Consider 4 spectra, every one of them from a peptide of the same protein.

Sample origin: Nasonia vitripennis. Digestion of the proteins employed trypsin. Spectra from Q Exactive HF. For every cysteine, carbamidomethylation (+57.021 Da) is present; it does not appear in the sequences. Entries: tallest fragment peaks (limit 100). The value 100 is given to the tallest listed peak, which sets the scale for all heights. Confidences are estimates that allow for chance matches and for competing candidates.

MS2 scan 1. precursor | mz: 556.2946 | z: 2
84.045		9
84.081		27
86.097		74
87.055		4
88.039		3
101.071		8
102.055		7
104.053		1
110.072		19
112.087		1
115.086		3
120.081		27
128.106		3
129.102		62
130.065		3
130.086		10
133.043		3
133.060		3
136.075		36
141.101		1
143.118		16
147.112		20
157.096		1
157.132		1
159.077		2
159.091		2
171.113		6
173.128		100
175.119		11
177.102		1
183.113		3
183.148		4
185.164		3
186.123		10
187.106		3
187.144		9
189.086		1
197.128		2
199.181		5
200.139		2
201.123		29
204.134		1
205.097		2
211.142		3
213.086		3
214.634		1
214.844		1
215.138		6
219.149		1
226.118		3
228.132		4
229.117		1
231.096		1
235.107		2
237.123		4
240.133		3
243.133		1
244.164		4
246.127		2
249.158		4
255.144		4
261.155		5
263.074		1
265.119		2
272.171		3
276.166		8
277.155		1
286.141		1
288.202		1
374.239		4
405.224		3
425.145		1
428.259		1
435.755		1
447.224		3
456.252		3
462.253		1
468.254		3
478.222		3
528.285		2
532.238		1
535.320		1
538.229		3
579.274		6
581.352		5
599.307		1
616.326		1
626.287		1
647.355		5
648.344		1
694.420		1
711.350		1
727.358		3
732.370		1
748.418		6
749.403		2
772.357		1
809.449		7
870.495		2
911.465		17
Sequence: TVYTCILNK, probability 99%
Identified fragments: 173.128 [a2] | 86.097 [imm L/I] | 129.102 [y1-H2O] | 136.075 [imm Y] | 201.123 [b2] | 84.081 [imm K-NH3] | 147.112 [y1] | 911.465 [y7] | 130.086 [y1-NH3] | 647.355 [y5] | 261.155 [y2] | 374.239 [y3] | 237.123 [int. YT-CO] | 228.132 [int. LN] | 87.055 [imm N] | 244.164 [y4(2+)] | 133.043 [imm C(cam)] | 538.229 [int. YTCI] | 183.113 [b2-H2O] | 447.224 [b4-H2O] | 200.139 [int. LN-CO] | 265.119 [int. YT] | 425.145 [int. YTC]

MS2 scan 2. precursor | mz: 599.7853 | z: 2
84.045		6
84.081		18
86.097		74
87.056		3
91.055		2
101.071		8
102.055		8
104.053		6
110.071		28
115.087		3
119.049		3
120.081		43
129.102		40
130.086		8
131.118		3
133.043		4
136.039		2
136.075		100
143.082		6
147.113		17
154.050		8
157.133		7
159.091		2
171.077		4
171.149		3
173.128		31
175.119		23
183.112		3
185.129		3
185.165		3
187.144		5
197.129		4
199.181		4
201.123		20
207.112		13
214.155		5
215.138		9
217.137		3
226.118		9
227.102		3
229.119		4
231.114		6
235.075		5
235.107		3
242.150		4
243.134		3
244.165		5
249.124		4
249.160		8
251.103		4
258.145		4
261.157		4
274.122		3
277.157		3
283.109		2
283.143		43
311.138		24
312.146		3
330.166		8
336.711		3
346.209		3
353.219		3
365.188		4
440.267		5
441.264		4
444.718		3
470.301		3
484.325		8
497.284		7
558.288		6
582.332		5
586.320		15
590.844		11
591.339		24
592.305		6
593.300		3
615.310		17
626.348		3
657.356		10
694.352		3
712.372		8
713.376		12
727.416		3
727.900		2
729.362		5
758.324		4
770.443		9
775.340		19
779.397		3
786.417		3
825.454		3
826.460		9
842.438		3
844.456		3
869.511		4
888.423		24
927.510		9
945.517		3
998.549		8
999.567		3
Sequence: FYLCGPDAQK, probability 90%
Identified fragments: 136.075 [imm Y] | 86.097 [imm L/I] | 120.081 [imm F] | 283.143 [a2] | 129.102 [y1-H2O] | 311.138 [b2] | 888.423 [y8] | 775.340 [y7] | 84.081 [imm K-NH3] | 147.113 [y1] | 615.310 [y6] | 130.086 [y1-NH3] | 101.071 [imm Q] | 249.160 [int. YL-CO] | 84.045 [imm Q-NH3] | 558.288 [y5] | 133.043 [imm C(cam)] | 258.145 [y2-NH3] | 346.209 [y3] | 277.157 [int. YL] | 274.122 [int. LC] | 444.718 [y8(2+)]
Likely also present: TVEVLAPEVNK/2 at m/z 599.84, with 201.123 [b2] | 261.157 [y2] | 330.166 [b3] | 586.320 [y5] | 657.356 [y6] | 770.443 [y7] | 869.511 [y8] | 998.549 [y9]

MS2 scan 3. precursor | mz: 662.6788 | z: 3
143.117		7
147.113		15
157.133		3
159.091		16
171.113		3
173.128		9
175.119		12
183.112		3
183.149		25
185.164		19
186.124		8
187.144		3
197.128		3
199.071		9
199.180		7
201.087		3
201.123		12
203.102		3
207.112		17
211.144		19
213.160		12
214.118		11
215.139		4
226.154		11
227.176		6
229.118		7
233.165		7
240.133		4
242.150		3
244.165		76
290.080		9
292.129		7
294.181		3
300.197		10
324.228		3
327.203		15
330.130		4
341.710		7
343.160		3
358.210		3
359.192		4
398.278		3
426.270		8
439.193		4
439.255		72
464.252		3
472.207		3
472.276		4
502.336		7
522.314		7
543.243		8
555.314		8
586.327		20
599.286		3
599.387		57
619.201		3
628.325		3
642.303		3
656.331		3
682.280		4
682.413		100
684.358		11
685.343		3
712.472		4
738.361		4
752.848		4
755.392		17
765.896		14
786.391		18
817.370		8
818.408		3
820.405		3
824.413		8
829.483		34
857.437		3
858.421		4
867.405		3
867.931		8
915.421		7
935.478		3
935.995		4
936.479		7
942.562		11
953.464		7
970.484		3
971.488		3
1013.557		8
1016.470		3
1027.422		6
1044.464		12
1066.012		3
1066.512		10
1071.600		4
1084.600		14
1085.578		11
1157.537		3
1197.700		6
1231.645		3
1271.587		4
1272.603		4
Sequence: IVNVEEACELFPLLDPK, probability 99%
Identified fragments: 682.413 [y6] | 244.165 [y2] | 439.255 [int. PLLD] | 829.483 [y7] | 185.164 [a2] | 755.392 [b7] | 147.113 [y1] | 327.203 [b3] | 1044.464 [b9] | 213.160 [b2] | 226.154 [y2-H2O] | 942.562 [y8] | 684.358 [b6] | 555.314 [b5] | 426.270 [b4] | 915.421 [b8] | 341.710 [y6(2+)] | 1071.600 [y9] | 359.192 [y3] | 330.130 [int. EEA] | 738.361 [b7-NH3] | 472.276 [y4] | 343.160 [int. NVE] | 324.228 [int. PLL] | 358.210 [int. LFP] | 1016.470 [a9] | 398.278 [a4] | 472.207 [int. NVEE] | 1231.645 [y10]
Likely also present: LSEATFHIADWLPTLLR/3 at m/z 661.69, with 175.119 [y1] | 201.123 [b2] | 502.336 [y4] | 599.387 [y5] | 712.472 [y6] | 1197.700 [y10]

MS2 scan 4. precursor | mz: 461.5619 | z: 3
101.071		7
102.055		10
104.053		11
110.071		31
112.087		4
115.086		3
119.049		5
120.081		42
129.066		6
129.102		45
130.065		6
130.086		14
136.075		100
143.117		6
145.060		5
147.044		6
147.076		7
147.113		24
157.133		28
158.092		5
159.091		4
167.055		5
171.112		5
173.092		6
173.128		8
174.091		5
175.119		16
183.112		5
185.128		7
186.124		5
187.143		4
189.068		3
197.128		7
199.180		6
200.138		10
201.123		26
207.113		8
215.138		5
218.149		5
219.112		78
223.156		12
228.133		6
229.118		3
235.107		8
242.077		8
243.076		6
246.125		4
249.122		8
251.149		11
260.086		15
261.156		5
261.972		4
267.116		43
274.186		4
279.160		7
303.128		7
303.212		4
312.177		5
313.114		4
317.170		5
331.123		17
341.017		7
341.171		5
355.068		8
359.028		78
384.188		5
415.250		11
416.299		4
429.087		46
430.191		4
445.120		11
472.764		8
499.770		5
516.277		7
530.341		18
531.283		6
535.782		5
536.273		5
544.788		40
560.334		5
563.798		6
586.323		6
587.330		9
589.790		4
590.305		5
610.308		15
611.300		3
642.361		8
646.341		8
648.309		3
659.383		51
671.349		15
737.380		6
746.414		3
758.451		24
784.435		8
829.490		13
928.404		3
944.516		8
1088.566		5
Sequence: YMGSDAVENLRK, probability 99%
Identified fragments: 136.075 [imm Y] | 659.383 [y5] | 129.102 [y1-H2O] | 267.116 [a2] | 544.788 [y10(2+)] | 758.451 [y6] | 147.113 [y1] | 530.341 [y4] | 331.123 [int. GSDA] | 610.308 [y11(2+)] | 260.086 [int. GSD] | 130.086 [y1-NH3] | 829.490 [y7] | 415.250 [y7(2+)] | 104.053 [imm M] | 200.138 [y3-NH3(2+)] | 102.055 [imm E] | 242.077 [int. GSD-H2O] | 642.361 [y5-NH3] | 472.764 [y8(2+)] | 944.516 [y8] | 516.277 [y9(2+)] | 536.273 [y10-NH3(2+)] | 1088.566 [y10] | 535.782 [y10-H2O(2+)] | 416.299 [y3] | 112.087 [imm R-NH3] | 303.212 [y2]

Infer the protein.
Sarcosine dehydrogenase (A0A7M7H5V6).

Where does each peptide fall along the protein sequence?
IVNVEEACELFPLLDPK (202-218), FYLCGPDAQK (600-609), TVYTCILNK (626-634), YMGSDAVENLRK (825-836).

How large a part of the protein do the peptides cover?
That is 48 of 939 residues, so 5%.